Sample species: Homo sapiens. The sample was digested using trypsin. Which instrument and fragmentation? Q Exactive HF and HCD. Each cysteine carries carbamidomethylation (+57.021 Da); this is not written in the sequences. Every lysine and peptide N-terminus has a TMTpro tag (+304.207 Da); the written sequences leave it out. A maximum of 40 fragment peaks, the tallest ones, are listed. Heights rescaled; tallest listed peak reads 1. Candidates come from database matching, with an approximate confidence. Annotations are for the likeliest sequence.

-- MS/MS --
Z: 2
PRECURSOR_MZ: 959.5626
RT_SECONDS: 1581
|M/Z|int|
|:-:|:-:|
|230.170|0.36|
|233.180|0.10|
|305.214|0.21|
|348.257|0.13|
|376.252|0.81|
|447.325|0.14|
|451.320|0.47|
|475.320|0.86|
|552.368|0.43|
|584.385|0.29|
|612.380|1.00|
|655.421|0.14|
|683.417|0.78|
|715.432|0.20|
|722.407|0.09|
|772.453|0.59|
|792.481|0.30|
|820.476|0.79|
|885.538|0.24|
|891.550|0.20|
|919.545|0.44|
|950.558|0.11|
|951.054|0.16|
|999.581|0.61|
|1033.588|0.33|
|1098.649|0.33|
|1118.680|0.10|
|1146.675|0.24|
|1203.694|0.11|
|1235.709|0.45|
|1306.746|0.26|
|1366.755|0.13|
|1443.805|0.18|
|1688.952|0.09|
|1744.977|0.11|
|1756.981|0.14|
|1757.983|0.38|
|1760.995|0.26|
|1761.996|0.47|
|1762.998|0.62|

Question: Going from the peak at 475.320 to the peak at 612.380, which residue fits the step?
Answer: The gap comes to 137.060. The residue that fits is histidine (H), residue mass 137.059.

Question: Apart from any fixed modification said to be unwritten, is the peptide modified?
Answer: No, none to report.

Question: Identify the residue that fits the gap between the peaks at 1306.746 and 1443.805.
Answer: Delta = 137.059; match: histidine (H) (residue mass 137.059).

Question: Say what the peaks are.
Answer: y1 +K = 451.32, y2 +T = 552.37, y3 +Y = 715.43, y4 +G = 772.45, y5 +L = 885.54, y6 +N = 999.58, y7 +V = 1098.65, y8 +H = 1235.71, y9 +A = 1306.75, y10 +H = 1443.81, y10++ = 722.41, b1 +A = 376.25, b2 +V = 475.32, b3 +H = 612.38, b4 +A = 683.42, b5 +H = 820.48, b6 +V = 919.55, b7 +N = 1033.59, b8 +L = 1146.68, b9 +G = 1203.69, b10 +Y = 1366.76, a1 = 348.26, a2 = 447.33, a3 = 584.39, a4 = 655.42, a5 = 792.48, a6 = 891.55, a8 = 1118.68, precursor-H2O++ = 950.56, precursor-NH3++ = 951.05, tag ion = 305.21

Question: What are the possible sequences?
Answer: AVHAHVNLGYTK (confidence 99%)

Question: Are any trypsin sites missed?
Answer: None were missed.

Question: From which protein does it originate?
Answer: Protein NipSnap homolog 3A (NIPSNAP3A, Q9UFN0), residues 168 to 179.

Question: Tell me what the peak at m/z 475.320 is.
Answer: Ion b2 is the peak at m/z 475.320: the first 2 residues (AV), charge 1+.